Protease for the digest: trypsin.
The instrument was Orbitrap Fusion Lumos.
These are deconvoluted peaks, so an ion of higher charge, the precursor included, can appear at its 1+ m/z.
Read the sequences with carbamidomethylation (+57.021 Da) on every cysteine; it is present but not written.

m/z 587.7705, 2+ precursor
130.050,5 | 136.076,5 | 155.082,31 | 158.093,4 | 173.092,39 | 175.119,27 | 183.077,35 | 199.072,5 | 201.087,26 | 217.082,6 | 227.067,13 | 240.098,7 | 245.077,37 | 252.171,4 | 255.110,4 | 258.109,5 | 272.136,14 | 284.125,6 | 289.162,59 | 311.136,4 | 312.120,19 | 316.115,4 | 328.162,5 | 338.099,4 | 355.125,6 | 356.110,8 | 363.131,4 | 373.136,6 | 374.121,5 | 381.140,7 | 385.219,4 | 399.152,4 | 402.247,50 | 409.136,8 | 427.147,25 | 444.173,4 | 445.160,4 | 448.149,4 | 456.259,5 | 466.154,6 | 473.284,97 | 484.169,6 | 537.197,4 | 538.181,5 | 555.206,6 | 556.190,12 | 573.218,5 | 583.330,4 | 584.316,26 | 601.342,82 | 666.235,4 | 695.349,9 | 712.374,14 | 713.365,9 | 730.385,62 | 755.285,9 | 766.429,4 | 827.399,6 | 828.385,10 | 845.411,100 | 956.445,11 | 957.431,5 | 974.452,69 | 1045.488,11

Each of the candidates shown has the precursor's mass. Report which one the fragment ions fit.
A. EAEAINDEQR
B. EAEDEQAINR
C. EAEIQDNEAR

Selected: B, EAEDEQAINR. b and y ion matches: 5 for A, 11 for B and 5 for C.

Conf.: firm
Annotation: 175.12 [y(1)] | 289.16 [y(2)] | 402.25 [y(3)] | 473.28 [y(4)] | 601.34 [y(5)] | 730.39 [y(6)] | 845.41 [y(7)] | 974.45 [y(8)] | 1045.49 [y(9)] | 201.09 [b(2)] | 445.16 [b(4)] | 158.09 [y(1)-NH3] | 272.14 [y(2)-NH3] | 385.22 [y(3)-NH3] | 456.26 [y(4)-NH3] | 584.32 [y(5)-NH3] | 712.37 [y(6)-H2O] | 713.37 [y(6)-NH3] | 827.40 [y(7)-H2O] | 828.39 [y(7)-NH3] | 956.45 [y(8)-H2O] | 957.43 [y(8)-NH3] | 183.08 [b(2)-H2O] | 312.12 [b(3)-H2O] | 427.15 [b(4)-H2O] | 556.19 [b(5)-H2O] | 755.29 [b(7)-H2O] | 173.09 [a(2)] | 217.08 [int ED-CO] | 227.07 [int ED-H2O] | 240.10 [int EQ-H2O] | 245.08 [int ED] | 258.11 [int EQ] | 316.12 [int AED] | 355.13 [int DEQ-H2O] | 356.11 [int EDE-H2O] | 373.14 [int DEQ] | 374.12 [int EDE] | 444.17 [int DEQA]